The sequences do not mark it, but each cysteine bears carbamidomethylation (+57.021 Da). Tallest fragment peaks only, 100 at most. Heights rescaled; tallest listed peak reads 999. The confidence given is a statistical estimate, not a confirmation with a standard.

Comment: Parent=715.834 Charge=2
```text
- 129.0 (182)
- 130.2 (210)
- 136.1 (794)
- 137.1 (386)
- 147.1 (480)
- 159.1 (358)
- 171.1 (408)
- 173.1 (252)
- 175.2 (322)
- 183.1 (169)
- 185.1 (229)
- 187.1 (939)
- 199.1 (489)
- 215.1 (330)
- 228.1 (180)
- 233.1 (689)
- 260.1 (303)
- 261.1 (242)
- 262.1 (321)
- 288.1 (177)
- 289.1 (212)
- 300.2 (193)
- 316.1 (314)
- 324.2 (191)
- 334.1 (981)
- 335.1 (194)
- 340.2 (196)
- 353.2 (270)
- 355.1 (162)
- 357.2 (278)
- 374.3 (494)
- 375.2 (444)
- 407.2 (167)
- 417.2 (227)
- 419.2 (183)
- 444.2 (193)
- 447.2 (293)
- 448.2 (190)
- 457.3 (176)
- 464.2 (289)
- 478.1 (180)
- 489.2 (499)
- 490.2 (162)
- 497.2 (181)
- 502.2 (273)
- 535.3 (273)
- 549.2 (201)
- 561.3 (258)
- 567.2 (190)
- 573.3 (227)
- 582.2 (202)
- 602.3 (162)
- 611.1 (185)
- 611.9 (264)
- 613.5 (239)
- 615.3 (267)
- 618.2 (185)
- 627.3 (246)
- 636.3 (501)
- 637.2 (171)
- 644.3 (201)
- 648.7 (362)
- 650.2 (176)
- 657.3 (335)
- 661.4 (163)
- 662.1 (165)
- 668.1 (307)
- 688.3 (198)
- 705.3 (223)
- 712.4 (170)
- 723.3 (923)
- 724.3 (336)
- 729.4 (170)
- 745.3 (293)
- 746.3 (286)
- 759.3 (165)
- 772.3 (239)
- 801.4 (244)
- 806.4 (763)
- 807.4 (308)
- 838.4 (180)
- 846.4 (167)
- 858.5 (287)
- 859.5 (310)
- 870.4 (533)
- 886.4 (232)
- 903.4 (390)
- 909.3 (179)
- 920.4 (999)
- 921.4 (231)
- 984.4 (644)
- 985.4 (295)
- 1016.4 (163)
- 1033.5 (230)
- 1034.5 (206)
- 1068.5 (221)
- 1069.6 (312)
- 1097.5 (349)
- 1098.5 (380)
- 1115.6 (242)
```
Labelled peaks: 147.1 (y1 +K) | 260.1 (y2 +L) | 374.3 (y3 +N) | 489.2 (y4 +D) | 636.3 (y5 +F) | 723.3 (y6 +S) | 870.4 (y7 +M(ox)) | 984.4 (y8 +N) | 1097.5 (y9 +L) | 549.2 (y9++) | 187.1 (b2 +GE) | 334.1 (b3 +F) | 447.2 (b4 +L) | 561.3 (b5 +N) | 129.0 (y1-H2O) | 357.2 (y3-NH3) | 705.3 (y6-H2O) | 316.1 (b3-H2O) | 159.1 (a2) | 419.2 (a4) | 490.2 (y4 M+1) | 637.2 (y5 M+1) | 724.3 (y6 M+1) | 985.4 (y8 M+1)
Peptide candidates:
  GEFLNM(ox)SFDNLK - 99%
Modifications: oxidation on M6 | Molecular formula: C63H95N15O21S | Theoretical neutral mass: 1429.6548 Da | Cleavages seen: 10 of 11 | Source protein: Uncharacterized protein (Tery_4163, Q10X55) | Location: 186-197 | Taxon: Trichodesmium erythraeum | Order taken from the database: G1-E2

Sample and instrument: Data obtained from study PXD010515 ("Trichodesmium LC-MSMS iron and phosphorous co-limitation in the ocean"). This sample is of Trichodesmium erythraeum IMS101 origin. Experimental condition: strain: IMS101. Protein digestion was performed with trypsin. Mass spectrometer: Orbitrap Fusion. Fragment masses are of low resolution, good to about 0.5 m/z.